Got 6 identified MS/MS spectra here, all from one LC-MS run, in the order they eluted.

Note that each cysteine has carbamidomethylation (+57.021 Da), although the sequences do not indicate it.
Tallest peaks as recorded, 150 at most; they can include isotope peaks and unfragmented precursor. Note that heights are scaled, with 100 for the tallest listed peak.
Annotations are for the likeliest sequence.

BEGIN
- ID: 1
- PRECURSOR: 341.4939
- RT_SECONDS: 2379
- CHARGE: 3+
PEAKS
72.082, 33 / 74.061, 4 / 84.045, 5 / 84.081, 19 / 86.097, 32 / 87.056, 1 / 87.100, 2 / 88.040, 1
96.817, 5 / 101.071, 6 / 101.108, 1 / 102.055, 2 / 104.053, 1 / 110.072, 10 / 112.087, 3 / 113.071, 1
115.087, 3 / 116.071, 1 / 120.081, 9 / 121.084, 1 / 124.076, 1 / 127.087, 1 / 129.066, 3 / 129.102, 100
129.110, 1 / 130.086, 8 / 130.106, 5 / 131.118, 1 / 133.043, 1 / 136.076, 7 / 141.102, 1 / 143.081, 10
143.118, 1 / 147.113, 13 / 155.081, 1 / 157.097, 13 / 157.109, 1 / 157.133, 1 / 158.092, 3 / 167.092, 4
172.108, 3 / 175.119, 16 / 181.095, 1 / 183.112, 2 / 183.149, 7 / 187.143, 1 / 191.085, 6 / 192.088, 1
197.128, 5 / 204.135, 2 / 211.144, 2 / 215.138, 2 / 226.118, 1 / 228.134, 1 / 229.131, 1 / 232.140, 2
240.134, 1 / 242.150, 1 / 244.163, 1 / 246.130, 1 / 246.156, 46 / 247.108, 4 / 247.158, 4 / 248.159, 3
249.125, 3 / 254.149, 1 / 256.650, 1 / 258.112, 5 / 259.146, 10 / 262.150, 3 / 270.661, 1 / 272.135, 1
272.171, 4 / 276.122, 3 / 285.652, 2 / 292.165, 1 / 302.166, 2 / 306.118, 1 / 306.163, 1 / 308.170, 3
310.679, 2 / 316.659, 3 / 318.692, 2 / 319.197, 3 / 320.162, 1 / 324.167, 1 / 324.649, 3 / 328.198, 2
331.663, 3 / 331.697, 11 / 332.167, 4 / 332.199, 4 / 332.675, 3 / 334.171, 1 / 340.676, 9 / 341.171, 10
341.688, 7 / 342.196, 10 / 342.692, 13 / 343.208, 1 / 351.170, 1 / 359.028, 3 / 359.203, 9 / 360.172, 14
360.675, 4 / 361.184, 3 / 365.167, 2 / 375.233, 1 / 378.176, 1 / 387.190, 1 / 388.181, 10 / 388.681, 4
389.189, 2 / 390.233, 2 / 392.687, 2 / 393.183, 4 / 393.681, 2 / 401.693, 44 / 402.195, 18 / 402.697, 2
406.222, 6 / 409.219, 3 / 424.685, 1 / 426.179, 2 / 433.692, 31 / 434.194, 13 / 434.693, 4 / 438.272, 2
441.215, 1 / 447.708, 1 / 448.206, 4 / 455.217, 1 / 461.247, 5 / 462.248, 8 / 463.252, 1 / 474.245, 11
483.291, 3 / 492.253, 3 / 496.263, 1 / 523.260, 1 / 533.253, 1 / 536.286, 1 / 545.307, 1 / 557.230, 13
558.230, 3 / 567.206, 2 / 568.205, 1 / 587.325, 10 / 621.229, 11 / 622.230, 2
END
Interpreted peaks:
175.119	y1 +R
246.156	y2 +A
361.184	y3 +D
181.095	y3²⁺
259.146	y4²⁺ +R
316.659	y5²⁺ +D
360.172	y6²⁺ +S
433.692	y7²⁺ +M(ox)
157.097	b2 +GV
424.685	b8²⁺
157.109	y1-H2O
158.092	y1-NH3
229.131	y2-NH3
351.170	y6-H2O²⁺
401.693	y7-CH4SO²⁺
240.134	b3-CH4SO
129.102	a2
320.162	precursor-CH4SO³⁺
72.082	imm. V
88.040	imm. D
104.053	imm. M
112.087	imm. R-NH3
130.106	a2 13C
247.158	y2 13C
360.675	y6²⁺ 13C
402.195	y7-CH4SO²⁺ 13C
402.697	y7-CH4SO²⁺ 13C2
434.194	y7²⁺ 13C
434.693	y7²⁺ 13C2
Suggested sequence: GVM(ox)SDRDAR
Estimated probability: 99%
Matched intensity: 44% | Stretches of unproven order: G1-V2

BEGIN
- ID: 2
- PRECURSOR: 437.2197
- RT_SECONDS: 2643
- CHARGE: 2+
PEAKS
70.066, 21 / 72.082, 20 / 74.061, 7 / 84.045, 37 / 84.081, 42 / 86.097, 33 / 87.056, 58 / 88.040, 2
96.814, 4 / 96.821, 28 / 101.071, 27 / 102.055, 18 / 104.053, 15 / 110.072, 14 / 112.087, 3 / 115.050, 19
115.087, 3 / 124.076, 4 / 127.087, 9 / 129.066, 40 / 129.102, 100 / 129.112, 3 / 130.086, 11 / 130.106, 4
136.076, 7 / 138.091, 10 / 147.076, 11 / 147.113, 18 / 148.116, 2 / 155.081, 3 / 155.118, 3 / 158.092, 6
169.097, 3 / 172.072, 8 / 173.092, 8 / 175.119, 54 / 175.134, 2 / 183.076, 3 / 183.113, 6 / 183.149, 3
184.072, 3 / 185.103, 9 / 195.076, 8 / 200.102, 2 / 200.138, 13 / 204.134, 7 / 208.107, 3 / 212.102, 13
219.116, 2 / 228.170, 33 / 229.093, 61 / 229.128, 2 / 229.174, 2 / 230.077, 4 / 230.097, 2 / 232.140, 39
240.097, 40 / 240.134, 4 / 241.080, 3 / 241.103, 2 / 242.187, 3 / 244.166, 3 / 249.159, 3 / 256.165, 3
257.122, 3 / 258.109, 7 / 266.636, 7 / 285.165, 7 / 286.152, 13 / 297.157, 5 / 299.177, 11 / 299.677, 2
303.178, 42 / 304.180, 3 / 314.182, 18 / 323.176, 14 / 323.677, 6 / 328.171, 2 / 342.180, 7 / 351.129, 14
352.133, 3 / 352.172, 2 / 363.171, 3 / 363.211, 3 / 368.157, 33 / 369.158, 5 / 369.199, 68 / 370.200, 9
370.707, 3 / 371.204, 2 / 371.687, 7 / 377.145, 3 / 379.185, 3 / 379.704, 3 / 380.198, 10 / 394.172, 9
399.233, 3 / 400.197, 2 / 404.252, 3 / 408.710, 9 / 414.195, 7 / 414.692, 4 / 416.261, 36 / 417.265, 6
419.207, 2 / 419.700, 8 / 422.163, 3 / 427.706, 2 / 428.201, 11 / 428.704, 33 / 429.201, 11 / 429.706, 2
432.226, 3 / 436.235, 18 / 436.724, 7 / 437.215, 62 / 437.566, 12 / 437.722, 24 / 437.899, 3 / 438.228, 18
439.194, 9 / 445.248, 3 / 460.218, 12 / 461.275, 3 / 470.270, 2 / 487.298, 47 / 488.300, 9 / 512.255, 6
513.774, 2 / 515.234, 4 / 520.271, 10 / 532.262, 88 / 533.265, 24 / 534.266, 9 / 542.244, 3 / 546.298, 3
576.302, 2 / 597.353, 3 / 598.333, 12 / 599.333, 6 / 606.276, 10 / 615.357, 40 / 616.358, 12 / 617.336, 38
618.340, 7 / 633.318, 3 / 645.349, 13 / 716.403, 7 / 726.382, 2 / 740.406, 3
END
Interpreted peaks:
175.119	y1 +R
232.140	y2 +G
369.199	y3 +H
532.262	y4 +Y
266.636	y4²⁺
645.349	y5 +L
323.176	y5²⁺
380.198	y6²⁺ +N
408.710	y7²⁺ +G
115.050	b2 +GG
229.093	b3 +N
342.180	b4 +L
158.092	y1-NH3
352.172	y3-NH3
515.234	y4-NH3
371.687	y6-NH3²⁺
400.197	y7-NH3²⁺
87.056	a2
314.182	a4
428.704	precursor-NH3²⁺
86.097	imm. L/I
110.072	imm. H
112.087	imm. R-NH3
129.112	imm. R
136.076	imm. Y
323.677	y5²⁺ 13C
370.200	y3 13C
371.204	y3 13C2
533.265	y4 13C
534.266	y4 13C2
Suggested sequence: GGNLYHGR
Estimated probability: 99%
Matched intensity: 32% | Stretches of unproven order: none

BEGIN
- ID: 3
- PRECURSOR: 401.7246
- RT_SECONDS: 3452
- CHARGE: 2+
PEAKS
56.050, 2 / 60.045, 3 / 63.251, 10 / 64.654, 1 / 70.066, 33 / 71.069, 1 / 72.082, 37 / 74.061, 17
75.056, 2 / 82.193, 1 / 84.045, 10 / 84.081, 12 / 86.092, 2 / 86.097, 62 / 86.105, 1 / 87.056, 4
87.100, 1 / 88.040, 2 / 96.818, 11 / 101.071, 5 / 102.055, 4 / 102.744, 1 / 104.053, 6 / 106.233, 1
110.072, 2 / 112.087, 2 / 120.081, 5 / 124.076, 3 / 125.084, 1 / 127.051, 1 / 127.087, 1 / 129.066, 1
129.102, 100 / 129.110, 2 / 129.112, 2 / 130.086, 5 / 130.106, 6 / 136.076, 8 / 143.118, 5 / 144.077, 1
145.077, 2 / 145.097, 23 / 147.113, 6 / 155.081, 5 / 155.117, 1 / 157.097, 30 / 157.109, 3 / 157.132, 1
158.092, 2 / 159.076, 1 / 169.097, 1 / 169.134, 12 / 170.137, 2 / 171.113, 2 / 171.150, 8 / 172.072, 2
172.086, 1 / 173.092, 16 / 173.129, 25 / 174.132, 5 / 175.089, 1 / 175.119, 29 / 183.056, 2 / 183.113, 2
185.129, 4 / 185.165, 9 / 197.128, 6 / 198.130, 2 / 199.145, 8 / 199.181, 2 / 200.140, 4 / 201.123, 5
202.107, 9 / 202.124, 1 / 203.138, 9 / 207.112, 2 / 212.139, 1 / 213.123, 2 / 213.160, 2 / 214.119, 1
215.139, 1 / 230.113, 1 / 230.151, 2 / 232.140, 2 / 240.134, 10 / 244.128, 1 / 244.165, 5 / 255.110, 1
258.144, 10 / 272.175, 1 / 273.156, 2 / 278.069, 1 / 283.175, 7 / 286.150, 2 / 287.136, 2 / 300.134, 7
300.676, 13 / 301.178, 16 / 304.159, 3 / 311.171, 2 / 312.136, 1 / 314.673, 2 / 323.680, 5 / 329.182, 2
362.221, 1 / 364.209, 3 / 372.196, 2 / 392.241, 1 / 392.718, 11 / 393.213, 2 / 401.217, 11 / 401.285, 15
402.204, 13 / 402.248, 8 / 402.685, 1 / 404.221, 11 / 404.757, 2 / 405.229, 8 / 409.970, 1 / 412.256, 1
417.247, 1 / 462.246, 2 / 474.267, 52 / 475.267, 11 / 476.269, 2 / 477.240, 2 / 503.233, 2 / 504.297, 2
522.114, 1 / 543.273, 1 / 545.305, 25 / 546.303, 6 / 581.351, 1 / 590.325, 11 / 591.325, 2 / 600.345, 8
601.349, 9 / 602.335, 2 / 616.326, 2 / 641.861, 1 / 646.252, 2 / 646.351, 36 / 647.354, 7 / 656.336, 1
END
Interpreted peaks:
175.119	y1 +R
304.159	y2 +E
417.247	y3 +L
474.267	y4 +G
545.305	y5 +A
273.156	y5²⁺
646.351	y6 +T
323.680	y6²⁺
157.097	b2 +GV
258.144	b3 +T
329.182	b4 +A
157.109	y1-H2O
158.092	y1-NH3
286.150	y2-H2O
287.136	y2-NH3
314.673	y6-H2O²⁺
364.209	y7-H2O²⁺
240.134	b3-H2O
311.171	b4-H2O
129.102	a2
230.151	a3
392.718	precursor-H2O²⁺
393.213	precursor-NH3²⁺
101.071	int(AG-CO)
129.066	int(AG)
143.118	int(GL-CO)
145.097	int(TA-CO)
155.081	int(TA-H2O)
171.113	int(GL)
173.092	int(TA)
173.129	int(VT-CO)
183.113	int(VT-H2O)
201.123	int(VT)
230.113	int(TAG)
72.082	imm. V
74.061	imm. T
84.045	imm. E-H2O
86.097	imm. L/I
102.055	imm. E
112.087	imm. R-NH3
129.112	imm. R
87.100	imm. L/I 13C
174.132	int(VT-CO) 13C
202.124	int(VT) 13C
475.267	y4 13C
476.269	y4 13C2
546.303	y5 13C
647.354	y6 13C
Suggested sequence: GVTAGLER
Estimated probability: 98%
Matched intensity: 59% | Stretches of unproven order: G1-V2

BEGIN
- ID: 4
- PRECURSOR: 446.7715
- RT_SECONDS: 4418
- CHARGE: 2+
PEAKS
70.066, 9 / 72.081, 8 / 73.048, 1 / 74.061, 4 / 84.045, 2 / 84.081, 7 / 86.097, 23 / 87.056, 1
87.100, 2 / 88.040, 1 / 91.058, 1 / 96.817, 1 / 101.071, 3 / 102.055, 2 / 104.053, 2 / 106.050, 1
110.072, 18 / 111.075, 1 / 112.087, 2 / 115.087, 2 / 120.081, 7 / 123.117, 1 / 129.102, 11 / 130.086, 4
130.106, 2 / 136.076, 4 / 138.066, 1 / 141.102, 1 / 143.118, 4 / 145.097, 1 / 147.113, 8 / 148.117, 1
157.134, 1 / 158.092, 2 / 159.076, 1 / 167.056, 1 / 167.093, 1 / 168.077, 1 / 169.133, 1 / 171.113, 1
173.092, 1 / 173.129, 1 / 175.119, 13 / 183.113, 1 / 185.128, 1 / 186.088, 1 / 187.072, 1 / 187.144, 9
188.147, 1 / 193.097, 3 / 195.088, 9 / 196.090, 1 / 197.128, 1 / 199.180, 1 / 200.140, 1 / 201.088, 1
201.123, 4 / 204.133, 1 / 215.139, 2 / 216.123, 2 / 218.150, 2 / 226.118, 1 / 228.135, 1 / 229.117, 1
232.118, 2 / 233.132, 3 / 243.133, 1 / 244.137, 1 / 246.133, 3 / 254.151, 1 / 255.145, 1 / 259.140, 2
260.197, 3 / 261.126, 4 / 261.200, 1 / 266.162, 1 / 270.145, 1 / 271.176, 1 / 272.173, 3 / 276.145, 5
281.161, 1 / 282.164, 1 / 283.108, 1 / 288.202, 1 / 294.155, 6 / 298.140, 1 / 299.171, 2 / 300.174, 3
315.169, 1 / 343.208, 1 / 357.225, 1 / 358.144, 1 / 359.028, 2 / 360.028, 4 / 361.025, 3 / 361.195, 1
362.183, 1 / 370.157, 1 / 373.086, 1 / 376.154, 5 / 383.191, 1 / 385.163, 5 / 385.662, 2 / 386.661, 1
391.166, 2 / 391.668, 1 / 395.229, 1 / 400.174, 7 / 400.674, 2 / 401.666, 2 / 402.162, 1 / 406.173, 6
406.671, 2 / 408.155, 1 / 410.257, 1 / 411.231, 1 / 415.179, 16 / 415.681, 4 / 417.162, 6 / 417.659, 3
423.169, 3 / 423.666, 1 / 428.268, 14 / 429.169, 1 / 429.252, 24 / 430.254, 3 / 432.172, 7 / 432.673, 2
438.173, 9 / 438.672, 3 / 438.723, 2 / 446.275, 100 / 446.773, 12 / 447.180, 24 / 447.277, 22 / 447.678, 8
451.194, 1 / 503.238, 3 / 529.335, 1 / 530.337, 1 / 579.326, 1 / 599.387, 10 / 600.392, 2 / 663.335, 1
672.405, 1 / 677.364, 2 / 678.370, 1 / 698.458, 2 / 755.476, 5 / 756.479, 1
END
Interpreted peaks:
175.119	y1 +R
288.202	y2 +L
599.387	y5 +PLT
698.458	y6 +V
755.476	y7 +G
195.088	b2 +HG
294.155	b3 +V
158.092	y1-NH3
271.176	y2-NH3
276.145	b3-H2O
167.093	a2
266.162	a3
446.773	precursor²⁺
254.151	int(GVP)
70.066	imm. P
72.081	imm. V
74.061	imm. T
86.097	imm. L/I
110.072	imm. H
112.087	imm. R-NH3
87.100	imm. L/I 13C
111.075	imm. H 13C
196.090	b2 13C
600.392	y5 13C
756.479	y7 13C
Suggested sequence: HGVPLTLR
Estimated probability: 99%
Matched intensity: 23% | Stretches of unproven order: P4-T6

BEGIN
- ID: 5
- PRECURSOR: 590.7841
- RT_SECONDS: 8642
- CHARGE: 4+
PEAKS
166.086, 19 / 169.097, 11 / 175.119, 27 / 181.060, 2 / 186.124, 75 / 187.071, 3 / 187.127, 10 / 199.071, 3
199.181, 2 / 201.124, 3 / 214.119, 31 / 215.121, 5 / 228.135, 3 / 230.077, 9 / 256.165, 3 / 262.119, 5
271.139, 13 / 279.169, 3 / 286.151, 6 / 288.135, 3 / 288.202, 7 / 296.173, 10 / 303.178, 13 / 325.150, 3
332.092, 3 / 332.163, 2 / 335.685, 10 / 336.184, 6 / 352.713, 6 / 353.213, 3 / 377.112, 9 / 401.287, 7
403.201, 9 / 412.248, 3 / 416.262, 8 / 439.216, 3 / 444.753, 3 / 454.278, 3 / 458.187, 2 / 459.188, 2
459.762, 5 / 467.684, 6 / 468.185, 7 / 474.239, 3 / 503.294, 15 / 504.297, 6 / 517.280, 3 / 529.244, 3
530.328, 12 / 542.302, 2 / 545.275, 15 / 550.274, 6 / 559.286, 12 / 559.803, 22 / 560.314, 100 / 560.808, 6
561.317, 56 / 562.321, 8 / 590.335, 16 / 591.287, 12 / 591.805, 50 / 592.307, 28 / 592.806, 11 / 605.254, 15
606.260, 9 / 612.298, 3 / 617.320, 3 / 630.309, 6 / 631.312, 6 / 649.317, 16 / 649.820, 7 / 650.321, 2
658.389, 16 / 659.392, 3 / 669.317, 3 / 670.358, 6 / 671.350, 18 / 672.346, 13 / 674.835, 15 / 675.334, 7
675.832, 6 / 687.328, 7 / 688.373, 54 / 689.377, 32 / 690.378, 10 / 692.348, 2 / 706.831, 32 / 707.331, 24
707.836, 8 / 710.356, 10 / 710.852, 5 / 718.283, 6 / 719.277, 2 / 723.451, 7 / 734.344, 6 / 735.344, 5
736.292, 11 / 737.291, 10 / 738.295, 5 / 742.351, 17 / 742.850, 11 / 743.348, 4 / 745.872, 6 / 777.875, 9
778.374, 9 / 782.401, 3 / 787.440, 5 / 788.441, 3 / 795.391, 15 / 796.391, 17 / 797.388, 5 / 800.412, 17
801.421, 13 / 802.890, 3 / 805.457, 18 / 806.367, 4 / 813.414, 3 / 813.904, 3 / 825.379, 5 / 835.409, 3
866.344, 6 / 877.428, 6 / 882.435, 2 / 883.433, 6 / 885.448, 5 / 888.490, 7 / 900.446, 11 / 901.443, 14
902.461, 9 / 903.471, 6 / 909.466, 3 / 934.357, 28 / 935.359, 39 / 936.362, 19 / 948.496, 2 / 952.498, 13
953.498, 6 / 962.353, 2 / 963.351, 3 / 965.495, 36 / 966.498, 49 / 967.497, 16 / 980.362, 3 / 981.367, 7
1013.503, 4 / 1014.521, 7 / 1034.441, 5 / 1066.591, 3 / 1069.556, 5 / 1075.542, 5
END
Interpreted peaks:
175.119	y1 +R
412.248	y6²⁺
649.317	y10²⁺
706.831	y11²⁺ +D
742.351	y12²⁺ +A
777.875	y13²⁺ +A
256.165	b3 +AAL
403.201	b4 +M(ox)
474.239	b5 +A
545.275	b6 +A
692.348	b7 +F
877.428	b9 +NA
617.320	y10-CH4SO²⁺
674.835	y11-CH4SO²⁺
710.356	y12-CH4SO²⁺
745.872	y13-CH4SO²⁺
517.280	a6
649.820	y10²⁺ 13C
650.321	y10²⁺ 13C2
675.334	y11-CH4SO²⁺ 13C
675.832	y11-CH4SO²⁺ 13C2
707.331	y11²⁺ 13C
707.836	y11²⁺ 13C2
710.852	y12-CH4SO²⁺ 13C
742.850	y12²⁺ 13C
743.348	y12²⁺ 13C2
778.374	y13²⁺ 13C
Suggested sequence: AALM(ox)AAFNAADDPM(ox)DRLEIHR
Estimated probability: 90%
Matched intensity: 16% | Stretches of unproven order: A1-L3, D12-D15, R16-H20

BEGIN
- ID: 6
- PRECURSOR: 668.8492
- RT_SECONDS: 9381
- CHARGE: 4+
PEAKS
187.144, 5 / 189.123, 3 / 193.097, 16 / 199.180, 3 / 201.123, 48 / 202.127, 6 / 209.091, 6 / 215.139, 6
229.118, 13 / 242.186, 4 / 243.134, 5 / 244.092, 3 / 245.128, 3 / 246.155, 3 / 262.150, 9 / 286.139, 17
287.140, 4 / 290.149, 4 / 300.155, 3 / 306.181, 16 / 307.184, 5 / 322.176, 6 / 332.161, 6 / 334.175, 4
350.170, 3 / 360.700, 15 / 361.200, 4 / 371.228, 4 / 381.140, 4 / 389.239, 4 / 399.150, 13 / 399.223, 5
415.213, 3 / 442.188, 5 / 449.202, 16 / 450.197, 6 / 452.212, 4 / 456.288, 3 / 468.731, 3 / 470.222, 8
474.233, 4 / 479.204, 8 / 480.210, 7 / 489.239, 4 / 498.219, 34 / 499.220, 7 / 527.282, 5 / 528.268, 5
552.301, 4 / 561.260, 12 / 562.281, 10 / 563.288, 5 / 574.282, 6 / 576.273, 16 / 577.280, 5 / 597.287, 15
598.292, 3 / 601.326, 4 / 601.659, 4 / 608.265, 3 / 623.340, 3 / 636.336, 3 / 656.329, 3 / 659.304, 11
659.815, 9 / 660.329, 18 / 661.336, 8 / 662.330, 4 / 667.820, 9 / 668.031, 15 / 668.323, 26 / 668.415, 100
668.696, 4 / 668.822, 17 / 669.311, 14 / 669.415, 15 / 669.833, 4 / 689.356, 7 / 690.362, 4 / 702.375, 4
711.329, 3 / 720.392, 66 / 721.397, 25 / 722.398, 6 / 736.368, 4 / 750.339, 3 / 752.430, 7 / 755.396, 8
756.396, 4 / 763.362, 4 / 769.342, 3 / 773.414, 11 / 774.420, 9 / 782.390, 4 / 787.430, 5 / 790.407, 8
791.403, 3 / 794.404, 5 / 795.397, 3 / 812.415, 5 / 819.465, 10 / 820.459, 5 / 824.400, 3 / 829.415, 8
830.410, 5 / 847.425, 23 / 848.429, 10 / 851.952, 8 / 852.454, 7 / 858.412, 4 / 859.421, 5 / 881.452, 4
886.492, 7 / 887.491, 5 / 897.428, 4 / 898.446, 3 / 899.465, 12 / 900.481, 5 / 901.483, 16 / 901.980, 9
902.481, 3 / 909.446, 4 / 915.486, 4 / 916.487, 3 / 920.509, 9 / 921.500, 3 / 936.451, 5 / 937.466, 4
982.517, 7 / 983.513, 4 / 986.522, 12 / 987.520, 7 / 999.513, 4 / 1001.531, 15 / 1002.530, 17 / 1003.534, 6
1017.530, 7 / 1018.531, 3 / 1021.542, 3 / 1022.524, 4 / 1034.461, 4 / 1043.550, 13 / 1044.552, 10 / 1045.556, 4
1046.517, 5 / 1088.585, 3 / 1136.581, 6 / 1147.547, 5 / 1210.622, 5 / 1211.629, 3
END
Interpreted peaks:
389.239	y3 +LEK
552.301	y4 +Y
623.340	y5 +A
720.392	y6 +P
360.700	y6²⁺
819.465	y7 +V
920.509	y8 +T
1136.581	y10 +DT
229.118	b2 +DL
286.139	b3 +G
399.223	b4 +I
528.268	b5 +E
656.329	b6 +Q
755.396	b7 +V
1210.622	b11
371.228	y3-H2O
702.375	y6-H2O
201.123	a2
300.155	int(GIE)
332.161	int(PAY)
202.127	a2 13C
287.140	b3 13C
361.200	y6²⁺ 13C
721.397	y6 13C
722.398	y6 13C2
756.396	b7 13C
1211.629	b11 13C
Suggested sequence: DLGIEQVKPETPTQDTTVPAYLEK
Estimated probability: 99%
Matched intensity: 23% | Stretches of unproven order: D1-L2, K8-T11, P12-Q14, D15-T16, L22-K24
Probable co-eluting peptide: KLPADLNYAGIGTLSNEAR, charge 3, m/z 668.36; its peaks: b2 242.186, y2 246.155, y4 489.239, y5 576.273, y6 689.356, b7 752.430, y7 790.407, y8 847.425, y10 1017.530, b10 1043.550

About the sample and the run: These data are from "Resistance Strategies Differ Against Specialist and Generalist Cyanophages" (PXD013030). Sample conditions: organism: Synechococcus; treatment: uninfected. The proteins had been digested by trypsin. Precursors were fragmented using HCD; instrument: Q Exactive.